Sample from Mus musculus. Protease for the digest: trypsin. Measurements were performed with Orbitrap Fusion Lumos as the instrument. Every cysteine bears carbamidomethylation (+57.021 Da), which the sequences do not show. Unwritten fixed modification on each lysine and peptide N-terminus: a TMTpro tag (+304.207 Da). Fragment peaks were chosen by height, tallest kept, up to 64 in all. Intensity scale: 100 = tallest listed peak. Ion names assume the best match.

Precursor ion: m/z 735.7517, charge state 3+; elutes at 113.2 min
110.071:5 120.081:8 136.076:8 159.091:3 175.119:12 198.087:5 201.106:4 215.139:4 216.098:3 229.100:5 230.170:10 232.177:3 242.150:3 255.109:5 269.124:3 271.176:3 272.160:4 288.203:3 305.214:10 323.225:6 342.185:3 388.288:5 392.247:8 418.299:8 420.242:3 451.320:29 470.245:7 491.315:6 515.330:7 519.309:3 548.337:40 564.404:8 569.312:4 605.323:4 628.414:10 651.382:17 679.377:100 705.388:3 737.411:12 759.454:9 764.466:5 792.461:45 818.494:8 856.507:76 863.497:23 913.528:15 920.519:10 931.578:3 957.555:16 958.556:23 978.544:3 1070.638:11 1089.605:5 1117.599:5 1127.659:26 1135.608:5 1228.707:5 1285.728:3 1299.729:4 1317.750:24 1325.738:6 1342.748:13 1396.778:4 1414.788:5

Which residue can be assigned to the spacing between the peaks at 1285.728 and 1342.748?
The match is glycine (G): gap 57.020, residue mass 57.021.

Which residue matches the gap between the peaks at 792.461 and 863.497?
gap=71.036; residue=alanine (A); residue mass=71.037

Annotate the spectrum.
679.38 (b4), 856.51 (y7), 792.46 (b5), 548.34 (b3), 1127.66 (y10), 863.50 (b6), 651.38 (a4), 957.56 (y8), 1342.75 (y13), 175.12 (y1), 1070.64 (y9), 305.21 (intact tag), 920.52 (b7), 628.41 (y5), 759.45 (y6), 392.25 (b1), 470.25 (int PMLQ), 515.33 (y4), 491.32 (b2), 764.47 (a5), 1135.61 (b10), 1228.71 (y11), 198.09 (int GGT-H2O), 229.10 (int PM), 1117.60 (b10-H2O), 569.31 (int PMLQV), 201.11 (int PM-CO), 272.16 (int TGI), 215.14 (int IT), 342.19 (int PML), 1285.73 (y12), 288.20 (y2), 242.15 (int LQ), 420.24 (y7-NH3²⁺), 216.10 (int GGT), 271.18 (y2-NH3)

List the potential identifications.
1. SVGMIAGGTGITPMLQVIR, 99%

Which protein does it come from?
NADH-cytochrome b5 reductase 3 (Cyb5r3, Q9DCN2), residues 174 to 192.

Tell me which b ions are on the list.
b1, b2, b3, b4, b5, b6, b7 and b10.

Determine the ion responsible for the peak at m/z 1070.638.
Assignment for m/z 1070.638: y9, i.e. the last 9 residues (ITPMLQVIR), charge 1+.

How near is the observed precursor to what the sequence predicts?
The computed m/z is 735.7521; the error is therefore -0.6 ppm.